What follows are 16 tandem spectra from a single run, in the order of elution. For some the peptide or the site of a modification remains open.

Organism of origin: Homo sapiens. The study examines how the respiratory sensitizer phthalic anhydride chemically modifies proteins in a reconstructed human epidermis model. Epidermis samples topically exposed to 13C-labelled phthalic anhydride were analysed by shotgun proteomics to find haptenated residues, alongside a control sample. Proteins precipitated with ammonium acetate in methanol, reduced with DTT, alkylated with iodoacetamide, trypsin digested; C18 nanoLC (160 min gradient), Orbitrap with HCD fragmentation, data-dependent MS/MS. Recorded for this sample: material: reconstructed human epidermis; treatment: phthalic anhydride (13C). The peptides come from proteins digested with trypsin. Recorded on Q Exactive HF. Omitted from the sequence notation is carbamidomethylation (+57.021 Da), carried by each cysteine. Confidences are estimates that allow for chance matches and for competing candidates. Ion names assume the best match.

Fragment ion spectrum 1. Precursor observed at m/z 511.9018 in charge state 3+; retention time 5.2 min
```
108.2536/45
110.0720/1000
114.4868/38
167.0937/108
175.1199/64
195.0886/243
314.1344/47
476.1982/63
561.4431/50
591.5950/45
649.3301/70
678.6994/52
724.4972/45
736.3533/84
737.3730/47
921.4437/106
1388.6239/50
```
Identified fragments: imm(H) = 110.0720, b2 = 195.0886, a2 = 167.0937, y9 = 921.4437, y6 = 649.3301, y1 = 175.1199, b5 = 476.1982, b3-H2O = 314.1344
Sequences that fit: {"HGHSGHGQSTQTGSR": 0.90}
Calculated monoisotopic mass: 1532.6829 Da; Residues whose order the peaks leave open: H1-G2, H3-G5, G7-S9, T10-S14

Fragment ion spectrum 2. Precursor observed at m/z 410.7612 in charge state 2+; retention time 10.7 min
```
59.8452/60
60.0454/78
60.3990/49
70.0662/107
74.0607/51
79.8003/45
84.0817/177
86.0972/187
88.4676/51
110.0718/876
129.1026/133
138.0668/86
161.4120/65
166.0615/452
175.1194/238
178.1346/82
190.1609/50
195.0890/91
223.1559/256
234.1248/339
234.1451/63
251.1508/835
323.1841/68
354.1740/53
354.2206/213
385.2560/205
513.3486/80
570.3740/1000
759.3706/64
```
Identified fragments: y5 = 570.3740, imm(H) = 110.0718, b2 = 251.1508, a2 = 223.1559, y1 = 175.1194, y6²⁺ = 354.2206, y3 = 385.2560, imm(L/I) = 86.0972, imm(K-NH3) = 84.0817, imm(P) = 70.0662, int HG = 195.0890, y4 = 513.3486, int HGK = 323.1841
Sequences that fit: {"LHGKPIR": 0.90}
Calculated monoisotopic mass: 819.5079 Da; Residues whose order the peaks leave open: P5-I6

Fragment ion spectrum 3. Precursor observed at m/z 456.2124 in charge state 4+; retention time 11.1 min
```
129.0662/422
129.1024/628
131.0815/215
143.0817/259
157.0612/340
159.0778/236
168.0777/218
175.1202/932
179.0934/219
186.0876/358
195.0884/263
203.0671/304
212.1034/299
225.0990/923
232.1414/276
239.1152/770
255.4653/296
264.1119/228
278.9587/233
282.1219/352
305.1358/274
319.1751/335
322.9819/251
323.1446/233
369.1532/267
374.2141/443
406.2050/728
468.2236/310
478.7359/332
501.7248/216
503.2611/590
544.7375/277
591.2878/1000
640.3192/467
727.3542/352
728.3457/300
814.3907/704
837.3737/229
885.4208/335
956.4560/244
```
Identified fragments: y1 = 175.1202, b2 = 129.0662, y5²⁺ = 319.1751, y8²⁺ = 478.7359, y2 = 232.1414, y8 = 956.4560
Sequences that fit: {"GAEVTYMNM[+15.9949]TAYNKGR": 0.45}

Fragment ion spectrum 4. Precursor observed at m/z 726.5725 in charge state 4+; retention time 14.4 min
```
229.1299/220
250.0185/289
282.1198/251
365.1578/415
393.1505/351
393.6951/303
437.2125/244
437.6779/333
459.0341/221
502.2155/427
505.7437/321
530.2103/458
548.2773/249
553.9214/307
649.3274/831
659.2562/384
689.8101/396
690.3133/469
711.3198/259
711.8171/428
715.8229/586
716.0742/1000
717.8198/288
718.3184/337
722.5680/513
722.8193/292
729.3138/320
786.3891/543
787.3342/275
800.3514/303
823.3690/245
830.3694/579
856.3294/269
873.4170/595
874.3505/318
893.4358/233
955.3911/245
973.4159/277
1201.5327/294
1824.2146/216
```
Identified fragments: y6 = 649.3274, y8 = 873.4170, y16²⁺ = 830.3694, y7 = 786.3891, y13²⁺ M+1 = 690.3133, b5 = 530.2103, a5 = 502.2155, a4 = 365.1578, y13²⁺ = 689.8101, b6 = 659.2562, b4 = 393.1505, b8²⁺ = 437.6779, y9²⁺ = 505.7437, b8 = 874.3505, y16³⁺ = 553.9214, y7²⁺ = 393.6951, b9 = 973.4159, b8-H2O = 856.3294, int GSH = 282.1198, y5 = 548.2773, b9-H2O = 955.3911, y8²⁺ = 437.2125
Sequences that fit: {"[-17.0265]-QGSHHEQSVDRSGHSGSHHSHTTSQGR": 0.90}
Calculated monoisotopic mass: 2902.2588 Da; Residues whose order the peaks leave open: Q1-H4, Q7-S8, D10-R11, S12-H14, S15-H18, T23-R27

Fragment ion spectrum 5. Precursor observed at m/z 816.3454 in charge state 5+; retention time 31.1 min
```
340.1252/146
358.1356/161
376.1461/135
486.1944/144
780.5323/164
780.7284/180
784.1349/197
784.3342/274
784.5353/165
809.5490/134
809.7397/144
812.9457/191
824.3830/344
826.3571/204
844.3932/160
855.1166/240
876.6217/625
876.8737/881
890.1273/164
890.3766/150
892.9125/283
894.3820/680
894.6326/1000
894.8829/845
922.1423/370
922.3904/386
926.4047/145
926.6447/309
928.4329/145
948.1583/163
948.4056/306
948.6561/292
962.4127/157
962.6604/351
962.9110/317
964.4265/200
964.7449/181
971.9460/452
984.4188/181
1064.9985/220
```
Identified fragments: y18²⁺ = 971.9460, y15²⁺ = 824.3830, y16²⁺ = 892.9125, y20²⁺ = 1064.9985, y27³⁺ = 964.4265, prec-NH3⁵⁺ = 812.9457, b5-H2O = 358.1356, y7 = 844.3932, y17²⁺ = 928.4329, b6-H2O = 486.1944, b5 = 376.1461
Sequences that fit: {"GSSGSQASDSEGHSEDSDTQSVSAHGQAGPHQQSHQESTR": 0.60}

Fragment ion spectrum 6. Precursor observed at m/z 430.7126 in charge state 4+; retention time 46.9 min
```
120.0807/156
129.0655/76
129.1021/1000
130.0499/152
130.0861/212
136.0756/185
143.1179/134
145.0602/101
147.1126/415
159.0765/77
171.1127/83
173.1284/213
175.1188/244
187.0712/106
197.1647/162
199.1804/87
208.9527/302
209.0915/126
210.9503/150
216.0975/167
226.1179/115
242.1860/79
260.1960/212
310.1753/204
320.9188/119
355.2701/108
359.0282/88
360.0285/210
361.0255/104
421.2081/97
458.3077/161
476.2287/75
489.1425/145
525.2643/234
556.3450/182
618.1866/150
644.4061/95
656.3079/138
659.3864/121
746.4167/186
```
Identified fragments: y1-H2O = 129.1021, y1 = 147.1126, y4 = 525.2643, y1-NH3 = 130.0861, y2 = 310.1753, imm(Y) = 136.0756, imm(F) = 120.0807, y5 = 656.3079, b2-NH3 = 226.1179, y3-NH3 = 421.2081, b8²⁺ = 476.2287
Sequences that fit: {"NKAEFHHSIMSQYK": 0.90}
Calculated monoisotopic mass: 1718.8199 Da; Residues whose order the peaks leave open: N1-S8, S11-Q12

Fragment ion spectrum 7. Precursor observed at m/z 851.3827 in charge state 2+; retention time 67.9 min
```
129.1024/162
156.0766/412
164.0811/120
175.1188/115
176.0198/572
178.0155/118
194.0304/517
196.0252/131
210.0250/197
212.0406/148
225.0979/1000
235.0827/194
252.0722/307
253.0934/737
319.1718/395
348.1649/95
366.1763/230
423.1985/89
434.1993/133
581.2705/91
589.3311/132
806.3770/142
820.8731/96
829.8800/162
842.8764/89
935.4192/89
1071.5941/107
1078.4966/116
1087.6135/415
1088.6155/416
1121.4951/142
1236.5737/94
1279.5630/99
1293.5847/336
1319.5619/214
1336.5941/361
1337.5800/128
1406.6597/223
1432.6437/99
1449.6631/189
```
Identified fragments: nothing assigned
Sequences that fit: unassigned

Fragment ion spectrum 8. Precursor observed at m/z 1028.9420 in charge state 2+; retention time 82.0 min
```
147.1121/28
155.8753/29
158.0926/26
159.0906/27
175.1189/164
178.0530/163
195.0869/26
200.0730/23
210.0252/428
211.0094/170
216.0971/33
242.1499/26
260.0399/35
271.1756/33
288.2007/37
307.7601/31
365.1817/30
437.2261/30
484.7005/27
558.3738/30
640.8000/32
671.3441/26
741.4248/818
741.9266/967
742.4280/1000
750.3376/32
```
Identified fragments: nothing assigned
Sequences that fit: no peptide assigned

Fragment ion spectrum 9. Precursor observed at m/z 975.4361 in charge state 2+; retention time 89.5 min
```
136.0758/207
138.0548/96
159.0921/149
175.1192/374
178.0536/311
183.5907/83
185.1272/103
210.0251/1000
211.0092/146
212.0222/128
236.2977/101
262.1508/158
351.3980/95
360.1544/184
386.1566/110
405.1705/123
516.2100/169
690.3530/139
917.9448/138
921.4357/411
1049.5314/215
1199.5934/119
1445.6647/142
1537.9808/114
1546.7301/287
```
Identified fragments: nothing assigned
Sequences that fit: no peptide assigned

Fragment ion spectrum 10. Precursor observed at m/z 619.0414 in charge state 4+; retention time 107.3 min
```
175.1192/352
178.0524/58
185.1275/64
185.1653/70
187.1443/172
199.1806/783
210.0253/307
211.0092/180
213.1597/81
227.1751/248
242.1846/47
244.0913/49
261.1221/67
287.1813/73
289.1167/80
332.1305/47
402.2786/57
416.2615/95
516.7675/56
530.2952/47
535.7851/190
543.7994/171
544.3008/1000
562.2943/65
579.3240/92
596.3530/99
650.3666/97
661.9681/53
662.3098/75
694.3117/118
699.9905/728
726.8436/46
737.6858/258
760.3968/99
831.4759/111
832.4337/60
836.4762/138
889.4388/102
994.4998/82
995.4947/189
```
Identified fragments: nothing assigned
Sequences that fit: unassigned

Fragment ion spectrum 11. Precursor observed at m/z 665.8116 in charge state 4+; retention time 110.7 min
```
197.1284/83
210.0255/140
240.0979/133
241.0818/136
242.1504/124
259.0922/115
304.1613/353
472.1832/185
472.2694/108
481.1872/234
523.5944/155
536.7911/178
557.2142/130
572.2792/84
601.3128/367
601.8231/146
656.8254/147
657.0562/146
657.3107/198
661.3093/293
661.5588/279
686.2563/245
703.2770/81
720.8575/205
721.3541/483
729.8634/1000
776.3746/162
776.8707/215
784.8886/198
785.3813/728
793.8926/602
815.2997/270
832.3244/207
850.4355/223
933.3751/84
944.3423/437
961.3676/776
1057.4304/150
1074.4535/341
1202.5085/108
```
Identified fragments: y11²⁺ = 729.8634, b7 = 961.3676, y12-NH3²⁺ = 785.3813, y12²⁺ = 793.8926, y11-NH3²⁺ = 721.3541, b7-NH3 = 944.3423, y9²⁺ = 601.3128, y2 = 304.1613, b8 = 1074.4535, prec-H2O⁴⁺ = 661.3093, prec-NH3⁴⁺ = 661.5588, b6-NH3 = 815.2997, b5-NH3 = 686.2563, b7²⁺ = 481.1872, y13²⁺ = 850.4355, b6 = 832.3244, y11-H2O²⁺ = 720.8575, y12-H2O²⁺ = 784.8886, b7-H2O²⁺ = 472.1832, y8²⁺ = 536.7911, b8-NH3 = 1057.4304, y10-H2O²⁺ = 656.8254, int EE-H2O = 241.0818, b4-NH3 = 557.2142, int LQ = 242.1504, int EE = 259.0922, y7²⁺ = 472.2694, b9 = 1202.5085, y4-NH3 = 572.2792, a7 = 933.3751, b5 = 703.2770
Sequences that fit: {"QCREEEELQQEEEQLLREER": 0.90}
Calculated monoisotopic mass: 2659.2144 Da; Residues whose order the peaks leave open: Q1-E5, Q10-E11, Q14-E18, E19-R20

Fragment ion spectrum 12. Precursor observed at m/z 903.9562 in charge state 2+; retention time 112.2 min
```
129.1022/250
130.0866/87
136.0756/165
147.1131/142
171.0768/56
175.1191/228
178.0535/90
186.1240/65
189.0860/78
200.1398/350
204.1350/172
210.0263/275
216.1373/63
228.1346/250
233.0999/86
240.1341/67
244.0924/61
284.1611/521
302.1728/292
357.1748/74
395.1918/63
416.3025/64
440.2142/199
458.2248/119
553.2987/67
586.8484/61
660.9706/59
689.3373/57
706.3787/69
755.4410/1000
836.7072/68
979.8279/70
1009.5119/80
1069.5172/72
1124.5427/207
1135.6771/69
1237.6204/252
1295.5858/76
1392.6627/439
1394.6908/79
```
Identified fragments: b3-H2O = 284.1611, y14 = 1392.6627, b3 = 302.1728, y1-H2O = 129.1022, y2 = 204.1350, y1 = 147.1131, y1-NH3 = 130.0866, b2 = 189.0860, y11 = 1069.5172, y2-H2O = 186.1240, int PPEA = 395.1918, b2-H2O = 171.0768
Sequences that fit: {"STLLPPEASEGSSSFLGK": 0.90}
Calculated monoisotopic mass: 1805.9047 Da; Residues whose order the peaks leave open: S1-T2, P5-E7, A8-L16

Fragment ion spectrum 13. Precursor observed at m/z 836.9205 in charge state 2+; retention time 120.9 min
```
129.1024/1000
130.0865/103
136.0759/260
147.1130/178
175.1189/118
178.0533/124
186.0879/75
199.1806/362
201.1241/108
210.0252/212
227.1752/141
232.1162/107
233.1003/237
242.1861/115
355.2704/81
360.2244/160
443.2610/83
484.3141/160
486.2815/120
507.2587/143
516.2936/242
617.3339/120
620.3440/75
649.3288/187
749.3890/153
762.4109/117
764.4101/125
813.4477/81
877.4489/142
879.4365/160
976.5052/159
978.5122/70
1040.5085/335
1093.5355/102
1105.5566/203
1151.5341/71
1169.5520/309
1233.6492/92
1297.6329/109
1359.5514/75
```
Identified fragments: nothing assigned
Sequences that fit: no peptide assigned

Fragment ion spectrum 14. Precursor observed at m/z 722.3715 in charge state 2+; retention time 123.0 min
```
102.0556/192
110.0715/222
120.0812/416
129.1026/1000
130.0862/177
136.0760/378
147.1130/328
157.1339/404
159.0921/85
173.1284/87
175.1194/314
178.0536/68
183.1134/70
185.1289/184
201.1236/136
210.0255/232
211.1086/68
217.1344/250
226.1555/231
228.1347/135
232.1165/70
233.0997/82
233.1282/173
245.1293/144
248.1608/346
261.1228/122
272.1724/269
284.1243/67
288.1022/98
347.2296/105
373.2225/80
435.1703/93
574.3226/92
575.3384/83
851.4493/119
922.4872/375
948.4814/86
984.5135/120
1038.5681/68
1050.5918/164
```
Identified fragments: nothing assigned
Sequences that fit: unidentified

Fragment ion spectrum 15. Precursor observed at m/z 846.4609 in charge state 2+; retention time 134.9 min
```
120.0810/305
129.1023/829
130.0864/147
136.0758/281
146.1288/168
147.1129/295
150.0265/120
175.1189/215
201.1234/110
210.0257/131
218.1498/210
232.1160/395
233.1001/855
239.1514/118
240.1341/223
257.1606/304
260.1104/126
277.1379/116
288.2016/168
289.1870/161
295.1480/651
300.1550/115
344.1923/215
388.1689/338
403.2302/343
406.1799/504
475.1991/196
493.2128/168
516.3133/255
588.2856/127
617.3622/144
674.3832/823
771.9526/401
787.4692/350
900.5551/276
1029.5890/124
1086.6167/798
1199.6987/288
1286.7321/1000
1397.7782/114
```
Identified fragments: nothing assigned
Sequences that fit: unassigned

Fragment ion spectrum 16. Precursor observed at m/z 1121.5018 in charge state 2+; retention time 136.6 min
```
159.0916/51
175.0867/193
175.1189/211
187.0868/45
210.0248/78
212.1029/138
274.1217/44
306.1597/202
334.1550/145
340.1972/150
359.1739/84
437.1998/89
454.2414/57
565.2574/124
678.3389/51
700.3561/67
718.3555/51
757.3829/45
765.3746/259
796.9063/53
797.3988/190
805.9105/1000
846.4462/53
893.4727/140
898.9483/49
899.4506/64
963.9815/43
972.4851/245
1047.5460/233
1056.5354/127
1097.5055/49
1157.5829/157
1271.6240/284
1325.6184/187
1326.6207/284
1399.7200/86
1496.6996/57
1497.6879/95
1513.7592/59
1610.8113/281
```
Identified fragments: nothing assigned
Sequences that fit: not identified